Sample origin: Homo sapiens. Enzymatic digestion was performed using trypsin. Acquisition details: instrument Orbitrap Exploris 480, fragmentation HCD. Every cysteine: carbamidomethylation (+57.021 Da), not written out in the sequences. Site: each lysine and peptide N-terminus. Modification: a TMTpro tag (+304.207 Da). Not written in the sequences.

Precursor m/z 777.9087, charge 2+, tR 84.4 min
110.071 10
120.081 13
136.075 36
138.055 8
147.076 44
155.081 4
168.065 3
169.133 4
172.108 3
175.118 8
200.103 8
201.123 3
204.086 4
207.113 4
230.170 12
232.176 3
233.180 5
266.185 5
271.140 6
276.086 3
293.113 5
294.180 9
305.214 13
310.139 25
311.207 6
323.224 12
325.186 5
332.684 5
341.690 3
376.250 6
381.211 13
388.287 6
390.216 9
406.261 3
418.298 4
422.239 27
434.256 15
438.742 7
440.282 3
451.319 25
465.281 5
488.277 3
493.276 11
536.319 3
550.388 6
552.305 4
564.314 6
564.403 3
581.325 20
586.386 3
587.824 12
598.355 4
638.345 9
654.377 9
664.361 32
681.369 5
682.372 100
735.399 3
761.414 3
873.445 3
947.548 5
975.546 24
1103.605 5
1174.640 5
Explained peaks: 120.081 (imm F); 136.075 (imm Y); 147.076 (y1); 172.108 (internal QA-CO); 200.103 (internal QA); 271.140 (internal QAA); 293.113 (y2-NH3); 294.180 (internal PPV); 305.214 (whole tag); 310.139 (y2); 325.186 (internal PVQ); 406.261 (a1); 422.239 (internal PPVQ); 434.256 (b1); 493.276 (internal PPVQA); 564.314 (internal PPVQAA); 581.325 (b2); 654.377 (a3); 664.361 (b3-H2O); 682.372 (b3); 761.414 (b4-H2O); 873.445 (y8); 947.548 (a6); 975.546 (b6); 1103.605 (b7); 1174.640 (b8)
Best match: EFTPPVQAAYQ - high, 99%
Modifications: only the fixed ones
Molecular formula: C66[13C]7H108N14[15N]2O21
Error: -1.4 ppm
Protein: Hemoglobin subunit beta (HBB, P68871)
Taxon: Homo sapiens
Measured neutral mass: 1553.803 Da
Cleavage: one end was not made by the enzyme